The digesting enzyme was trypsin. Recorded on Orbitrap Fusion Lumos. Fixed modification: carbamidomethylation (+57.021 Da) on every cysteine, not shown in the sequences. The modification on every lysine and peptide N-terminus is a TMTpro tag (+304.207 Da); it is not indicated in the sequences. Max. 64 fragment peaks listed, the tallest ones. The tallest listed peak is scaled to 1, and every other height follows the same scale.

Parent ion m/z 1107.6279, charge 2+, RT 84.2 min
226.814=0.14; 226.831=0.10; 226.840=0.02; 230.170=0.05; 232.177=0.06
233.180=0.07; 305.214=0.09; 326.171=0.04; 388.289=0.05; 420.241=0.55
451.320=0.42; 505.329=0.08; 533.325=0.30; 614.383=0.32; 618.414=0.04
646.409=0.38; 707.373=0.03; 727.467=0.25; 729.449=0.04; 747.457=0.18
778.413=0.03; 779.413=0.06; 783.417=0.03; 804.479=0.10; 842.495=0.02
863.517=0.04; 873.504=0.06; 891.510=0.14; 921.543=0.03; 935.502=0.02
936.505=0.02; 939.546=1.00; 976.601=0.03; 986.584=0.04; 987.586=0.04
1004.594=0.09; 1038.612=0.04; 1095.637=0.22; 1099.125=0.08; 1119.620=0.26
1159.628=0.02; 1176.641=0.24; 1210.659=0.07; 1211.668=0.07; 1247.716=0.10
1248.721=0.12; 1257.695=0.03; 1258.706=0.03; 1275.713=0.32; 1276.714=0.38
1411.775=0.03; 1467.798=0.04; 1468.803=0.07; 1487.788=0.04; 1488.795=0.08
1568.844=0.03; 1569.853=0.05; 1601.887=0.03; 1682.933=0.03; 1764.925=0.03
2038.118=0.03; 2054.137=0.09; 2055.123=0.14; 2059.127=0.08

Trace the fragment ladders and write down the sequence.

Given a precursor m/z of 1107.6279 and a charge of 2+, the neutral mass equals 2213.241 Da.

y-ion series, C-terminus onward, starting at 19.018 (water plus a proton):
y1 451.320: +432.302 = K(+304.21)
y2 614.383: +163.063 = Y
y3 727.467: +113.084 = L/I
y4 842.495: +115.028 = D
y5 939.546: +97.051 = P
y6 1038.612: +99.066 = V
y7 1095.637: +57.025 = G
y8 1210.659: +115.022 = D
y 1467.798: +257.139 = possibly R + T
y 1568.844: +101.046 = T
MH+ - last y ion: 645.40 = a stretch that the mass alone does not identify

b series (read from the N-terminus; start 1.007, a proton):
b1 420.241: +419.234 = D with the terminal +304.21
b2 533.325: +113.084 = L/I
b3 646.409: +113.084 = L/I
b4 747.457: +101.048 = T
b5 804.479: +57.022 = G
b6 891.510: +87.031 = S
b7 1004.594: +113.084 = L/I
b8 1119.620: +115.026 = D
b9 1176.641: +57.021 = G
b10 1275.713: +99.072 = V
b12 1487.788: +212.075 = possibly D + P
Whole peptide (MH+, less water) minus the last b ion: 708.45 = a stretch that the mass alone does not identify

Answer: the peptide is DILTGSIDGVPDIYK, with calculated mass 2213.244 Da. Note that the steps do not separate L from I.

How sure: almost certain, 99%
Fragment ions: 939.546 [y5], 420.241 [b1], 451.320 [y1], 1276.714 [b10+i], 646.409 [b3], 1275.713 [b10], 614.383 [y2], 533.325 [b2], 1119.620 [b8], 727.467 [y3], 1176.641 [b9], 1095.637 [y7], 747.457 [b4], 891.510 [b6], 1248.721 [a10+i], 804.479 [b5], 1247.716 [a10], 1004.594 [b7], 305.214 [intact tag], 505.329 [a2], 1099.125 [parent-NH3^2], 1211.668 [y8+i], 1210.659 [y8], 873.504 [b6-H2O], 1569.853 [y12+i], 729.449 [b4-H2O], 1487.788 [b12], 987.586 [b7-H2O+i], 986.584 [b7-H2O], 326.171 [internal-PDI], 618.414 [a3], 1038.612 [y6], 863.517 [a6], 1467.798 [y11], 1568.844 [y12], 1258.706 [b10-H2O+i], 1257.695 [b10-H2O], 921.543 [y5-H2O], 976.601 [a7], 842.495 [y4]